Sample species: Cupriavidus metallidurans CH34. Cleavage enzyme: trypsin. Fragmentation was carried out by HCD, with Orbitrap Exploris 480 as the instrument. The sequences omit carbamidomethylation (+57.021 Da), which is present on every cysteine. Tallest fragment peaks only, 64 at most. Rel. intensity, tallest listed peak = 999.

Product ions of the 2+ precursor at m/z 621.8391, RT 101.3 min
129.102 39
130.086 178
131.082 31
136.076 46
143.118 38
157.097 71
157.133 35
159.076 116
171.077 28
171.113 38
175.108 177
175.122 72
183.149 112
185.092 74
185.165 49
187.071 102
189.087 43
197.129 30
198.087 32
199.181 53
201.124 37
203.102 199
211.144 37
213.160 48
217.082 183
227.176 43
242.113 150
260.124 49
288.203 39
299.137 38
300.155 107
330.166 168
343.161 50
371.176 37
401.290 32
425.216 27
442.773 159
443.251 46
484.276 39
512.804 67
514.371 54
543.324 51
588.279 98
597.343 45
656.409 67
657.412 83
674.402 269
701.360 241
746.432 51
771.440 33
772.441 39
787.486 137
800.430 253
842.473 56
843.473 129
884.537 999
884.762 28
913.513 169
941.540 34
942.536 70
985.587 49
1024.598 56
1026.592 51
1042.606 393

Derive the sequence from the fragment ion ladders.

The precursor ion (m/z 621.8391, charge 2+) has a neutral mass of 1241.664 Da.

y series, read from the C-terminus, starting from water plus a proton (19.018):
y1 175.122: +156.104 = R
y3 425.216: +250.094 = a gap (could be S + Y, in either order)
y4 588.279: +163.063 = Y
y5 701.360: +113.081 = L/I
y6 800.430: +99.070 = V
y7 913.513: +113.083 = L/I
y8 1026.592: +113.079 = L/I
How far from the last y ion to MH+? 216.08 = a gap (could be D + T, or E + S, in either order)

b ladder, read from the N-terminal end, beginning with a proton (1.007):
b2 217.082: +216.075 = a gap (could be D + T, or E + S, in either order)
b3 330.166: +113.084 = L/I
b4 443.251: +113.085 = L/I

Result: [gap 216.075]LLVLY[gap 250.094]R, incomplete where a mass is shown. Read L as L or I.

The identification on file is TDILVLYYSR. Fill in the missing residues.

- TD: calculated 216.075, observed 216.075
- YS: calculated 250.095, observed 250.094
Calculated mass 1241.666 Da; observed 1241.664 Da.

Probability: 0.99
Fragment assignments: [(800.43, "y6"), (701.36, "y5"), (217.08, "b2"), (913.51, "y7"), (330.17, "b3"), (588.28, "y4"), (175.12, "y1"), (1026.59, "y8"), (443.25, "b4"), (136.08, "immonium Y"), (189.09, "a2"), (425.22, "y3")]